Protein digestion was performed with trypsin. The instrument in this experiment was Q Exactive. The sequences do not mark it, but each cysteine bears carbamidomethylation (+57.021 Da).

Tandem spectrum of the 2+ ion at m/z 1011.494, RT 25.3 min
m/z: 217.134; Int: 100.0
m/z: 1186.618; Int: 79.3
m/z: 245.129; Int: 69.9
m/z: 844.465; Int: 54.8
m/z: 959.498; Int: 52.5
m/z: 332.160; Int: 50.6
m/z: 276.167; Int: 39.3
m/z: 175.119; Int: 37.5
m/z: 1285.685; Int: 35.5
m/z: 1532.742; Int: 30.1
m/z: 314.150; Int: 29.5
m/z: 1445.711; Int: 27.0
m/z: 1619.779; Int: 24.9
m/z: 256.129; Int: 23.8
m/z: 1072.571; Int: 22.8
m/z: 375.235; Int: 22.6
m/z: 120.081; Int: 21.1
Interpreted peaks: y1 175.119, y2 276.167, y3 375.235, y7 844.465, y8 959.498, y9 1072.571, y10 1186.618, y11 1285.685, y12 1445.711, y13 1532.742, y14 1619.779, b3 256.129, internal-PF-CO 217.134, internal-PF 245.129, internal-PFS-H2O 314.150, internal-PFS 332.160, immonium F 120.081
Match: SAPFSSCVNLDNNQLVTR (very strong, 99%)
Share of listed intensity explained: 100%
Backbone bonds with an ion: 12 of 17
Observed mass: 2020.973 Da